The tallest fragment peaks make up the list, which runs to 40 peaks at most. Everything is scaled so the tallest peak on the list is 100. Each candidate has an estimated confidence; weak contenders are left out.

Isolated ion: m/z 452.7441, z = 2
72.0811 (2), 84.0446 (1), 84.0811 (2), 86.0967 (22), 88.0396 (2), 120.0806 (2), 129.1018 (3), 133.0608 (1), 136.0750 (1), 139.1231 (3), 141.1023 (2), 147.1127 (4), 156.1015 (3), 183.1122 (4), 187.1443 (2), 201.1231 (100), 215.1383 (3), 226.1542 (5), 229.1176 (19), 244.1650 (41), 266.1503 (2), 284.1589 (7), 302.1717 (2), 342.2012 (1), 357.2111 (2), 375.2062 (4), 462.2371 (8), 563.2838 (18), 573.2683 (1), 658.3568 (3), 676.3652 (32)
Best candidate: DILTSMPK, 99%
Modified residues: none | Molecular formula: C39H69N9O13S | Mass error: +0.1 ppm | Source protein: RNA 3'-terminal phosphate cyclase domain-containing protein (SMACR_01292, A0A8S8ZXJ5) | Neutral mass: 903.474 Da
Peak annotations:
72.0811 2 ?
84.0446 1 ?
84.0811 2 Imm-K-NH3
86.0967 22 Imm-L/I
88.0396 2 a1
120.0806 2 ?
129.1018 3 y1-H2O
133.0608 1 ?
136.0750 1 ?
139.1231 3 ?
141.1023 2 ?
147.1127 4 y1
156.1015 3 ?
183.1122 4 ?
187.1443 2 internal LT-CO
201.1231 100 a2
215.1383 3 internal LT
226.1542 5 y2-H2O
229.1176 19 b2
244.1650 41 y2
266.1503 2 ?
284.1589 7 internal LTS-H2O
302.1717 2 internal LTS
342.2012 1 b3
357.2111 2 ?
375.2062 4 y3
462.2371 8 y4
563.2838 18 y5
573.2683 1 ?
658.3568 3 y6-H2O
676.3652 32 y6

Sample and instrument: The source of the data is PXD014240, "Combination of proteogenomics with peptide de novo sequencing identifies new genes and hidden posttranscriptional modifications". Biological source: Sordaria macrospora. Experimental condition: strain: R19027 (wild type); genotype: wild type; genome: PRJNA391581; material: mycelium; time: 7 days; medium: BMM liquid medium; method: trypsin digestion, pH 8. Proteolytic enzyme: trypsin.